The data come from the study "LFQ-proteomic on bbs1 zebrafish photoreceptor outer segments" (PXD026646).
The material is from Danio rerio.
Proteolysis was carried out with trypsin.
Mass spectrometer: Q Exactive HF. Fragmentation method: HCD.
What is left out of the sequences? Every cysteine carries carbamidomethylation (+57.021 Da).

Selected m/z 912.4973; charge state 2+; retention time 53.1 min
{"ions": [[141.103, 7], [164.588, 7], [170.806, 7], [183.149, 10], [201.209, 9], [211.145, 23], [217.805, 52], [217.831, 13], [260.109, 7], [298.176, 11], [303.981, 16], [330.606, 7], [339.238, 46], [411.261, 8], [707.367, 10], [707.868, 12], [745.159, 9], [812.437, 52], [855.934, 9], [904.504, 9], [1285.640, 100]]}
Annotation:
* 1285.640 = y13
* 812.437 = y16++
* 339.238 = internal-PLK
* 211.145 = internal-PL
* 707.868 = y14++ isotope
* 298.176 = b3
* 707.367 = y14++
* 183.149 = internal-PL-CO
* 411.261 = b4
Matches:
- LSPLKPNAGEASVANLDK (confidence 60%)
Measured neutral mass: 1822.980 Da